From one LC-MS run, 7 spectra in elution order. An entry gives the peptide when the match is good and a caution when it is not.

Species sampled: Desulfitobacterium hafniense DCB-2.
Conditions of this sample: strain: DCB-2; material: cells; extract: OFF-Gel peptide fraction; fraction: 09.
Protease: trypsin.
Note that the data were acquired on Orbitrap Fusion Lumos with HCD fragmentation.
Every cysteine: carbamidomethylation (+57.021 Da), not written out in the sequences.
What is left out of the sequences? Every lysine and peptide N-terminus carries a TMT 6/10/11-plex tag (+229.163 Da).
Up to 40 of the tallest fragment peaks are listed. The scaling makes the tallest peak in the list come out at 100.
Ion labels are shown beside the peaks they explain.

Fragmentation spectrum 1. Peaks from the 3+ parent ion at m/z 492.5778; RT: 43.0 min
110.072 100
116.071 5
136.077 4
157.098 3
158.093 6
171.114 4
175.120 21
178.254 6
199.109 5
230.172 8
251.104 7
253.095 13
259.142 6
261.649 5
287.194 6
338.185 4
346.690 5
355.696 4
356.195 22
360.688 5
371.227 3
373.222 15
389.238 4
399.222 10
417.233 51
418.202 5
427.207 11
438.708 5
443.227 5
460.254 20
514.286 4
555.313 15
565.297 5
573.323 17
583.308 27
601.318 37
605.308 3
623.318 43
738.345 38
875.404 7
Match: unidentified
Observed mass: 1474.712 Da

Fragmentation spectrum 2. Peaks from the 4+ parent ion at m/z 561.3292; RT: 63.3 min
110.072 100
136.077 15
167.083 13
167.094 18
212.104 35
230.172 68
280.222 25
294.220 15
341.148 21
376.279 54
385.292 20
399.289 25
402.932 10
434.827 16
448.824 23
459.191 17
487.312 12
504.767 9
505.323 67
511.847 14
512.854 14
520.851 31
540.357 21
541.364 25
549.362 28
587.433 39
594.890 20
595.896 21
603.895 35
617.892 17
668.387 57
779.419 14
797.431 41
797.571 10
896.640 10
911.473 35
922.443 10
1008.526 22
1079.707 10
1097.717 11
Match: unidentified
Observed mass: 2241.288 Da

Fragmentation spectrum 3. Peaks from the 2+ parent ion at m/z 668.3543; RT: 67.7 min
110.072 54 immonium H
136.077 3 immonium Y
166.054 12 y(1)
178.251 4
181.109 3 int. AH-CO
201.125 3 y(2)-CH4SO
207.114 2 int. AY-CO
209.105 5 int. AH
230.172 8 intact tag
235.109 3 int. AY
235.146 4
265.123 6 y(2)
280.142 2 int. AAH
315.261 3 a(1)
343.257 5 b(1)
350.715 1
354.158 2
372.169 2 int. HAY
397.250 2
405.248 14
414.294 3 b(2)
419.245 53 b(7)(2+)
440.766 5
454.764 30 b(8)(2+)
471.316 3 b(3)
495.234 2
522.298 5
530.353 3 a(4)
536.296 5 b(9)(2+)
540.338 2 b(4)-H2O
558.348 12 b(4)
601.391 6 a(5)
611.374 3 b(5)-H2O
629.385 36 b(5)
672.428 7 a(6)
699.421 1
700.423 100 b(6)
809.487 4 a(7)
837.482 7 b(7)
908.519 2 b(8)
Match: IAGSAAHAYVM[Oxidation] (prob. 99%)
Chemical formula: C56[13C]4H95N14[15N]O17S | Observed mass: 1334.694 Da | Peptide ends: one end was not made by the enzyme

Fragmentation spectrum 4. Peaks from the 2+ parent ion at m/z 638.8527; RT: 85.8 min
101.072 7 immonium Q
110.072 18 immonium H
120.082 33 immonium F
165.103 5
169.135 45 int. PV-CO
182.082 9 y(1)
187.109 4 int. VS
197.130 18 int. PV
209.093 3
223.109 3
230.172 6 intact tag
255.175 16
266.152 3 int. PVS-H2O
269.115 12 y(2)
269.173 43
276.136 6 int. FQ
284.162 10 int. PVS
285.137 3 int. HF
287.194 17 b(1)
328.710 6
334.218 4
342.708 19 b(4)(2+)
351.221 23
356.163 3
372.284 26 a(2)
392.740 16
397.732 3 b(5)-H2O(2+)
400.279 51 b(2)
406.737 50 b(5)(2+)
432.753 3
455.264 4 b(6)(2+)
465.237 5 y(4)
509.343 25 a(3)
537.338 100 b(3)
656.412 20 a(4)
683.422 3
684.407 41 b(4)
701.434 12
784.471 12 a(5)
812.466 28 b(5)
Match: GIHFQPVSY (prob. 99%)
Chemical formula: C58[13C]4H90N13[15N]O15 | Observed mass: 1275.691 Da | Peptide ends: one end was not made by the enzyme

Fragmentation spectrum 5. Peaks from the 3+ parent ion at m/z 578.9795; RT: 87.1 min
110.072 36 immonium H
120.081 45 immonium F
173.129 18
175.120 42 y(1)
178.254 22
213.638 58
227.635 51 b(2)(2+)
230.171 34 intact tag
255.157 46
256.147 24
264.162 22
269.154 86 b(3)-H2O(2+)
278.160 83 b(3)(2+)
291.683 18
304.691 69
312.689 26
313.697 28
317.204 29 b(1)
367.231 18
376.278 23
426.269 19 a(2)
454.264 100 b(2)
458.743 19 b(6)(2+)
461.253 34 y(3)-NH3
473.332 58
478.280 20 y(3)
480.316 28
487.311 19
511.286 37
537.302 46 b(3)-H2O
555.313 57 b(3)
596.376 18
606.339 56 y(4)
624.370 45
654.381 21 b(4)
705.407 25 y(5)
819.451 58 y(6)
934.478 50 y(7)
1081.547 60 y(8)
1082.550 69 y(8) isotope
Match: SHTVFDNVQW[Trp->Kynurenin]LR (prob. 90%)
Chemical formula: C75[13C]4H120N21[15N]O22 | Observed mass: 1733.917 Da

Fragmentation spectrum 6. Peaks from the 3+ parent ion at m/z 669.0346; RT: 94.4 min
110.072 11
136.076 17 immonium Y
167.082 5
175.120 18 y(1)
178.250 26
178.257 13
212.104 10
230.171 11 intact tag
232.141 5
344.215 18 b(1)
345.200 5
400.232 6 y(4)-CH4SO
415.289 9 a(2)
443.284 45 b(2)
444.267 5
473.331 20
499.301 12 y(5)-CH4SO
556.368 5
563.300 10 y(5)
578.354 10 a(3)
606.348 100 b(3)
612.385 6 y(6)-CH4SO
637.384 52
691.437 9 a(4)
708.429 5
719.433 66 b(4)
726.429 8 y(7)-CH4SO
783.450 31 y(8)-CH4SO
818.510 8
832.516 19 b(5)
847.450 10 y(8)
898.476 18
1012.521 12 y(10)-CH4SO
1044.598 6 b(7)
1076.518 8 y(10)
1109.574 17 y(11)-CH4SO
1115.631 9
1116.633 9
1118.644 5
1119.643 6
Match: NVYILPN[Deamidated]NGNIVM[Oxidation]AAR (prob. 70%); NVYILPNN[Deamidated]GNIVM[Oxidation]AAR (prob. 20%)
Observed mass: 2004.082 Da

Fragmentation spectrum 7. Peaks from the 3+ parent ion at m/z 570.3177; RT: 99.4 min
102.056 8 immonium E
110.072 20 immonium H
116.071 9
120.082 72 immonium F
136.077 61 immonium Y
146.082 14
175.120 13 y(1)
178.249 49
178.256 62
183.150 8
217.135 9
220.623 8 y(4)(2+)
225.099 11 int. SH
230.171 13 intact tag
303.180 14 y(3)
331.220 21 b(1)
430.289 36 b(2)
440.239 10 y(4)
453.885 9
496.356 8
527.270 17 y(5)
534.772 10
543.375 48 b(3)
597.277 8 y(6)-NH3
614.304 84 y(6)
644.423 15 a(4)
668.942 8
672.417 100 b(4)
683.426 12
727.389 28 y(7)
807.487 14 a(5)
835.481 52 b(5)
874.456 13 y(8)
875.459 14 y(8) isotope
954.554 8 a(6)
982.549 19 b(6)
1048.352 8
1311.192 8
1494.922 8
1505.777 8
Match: TVLEYFISSHGAR (prob. 99%)
Chemical formula: C75[13C]4H122N19[15N]O22 | Observed mass: 1707.931 Da | Peptide ends: one end was not made by the enzyme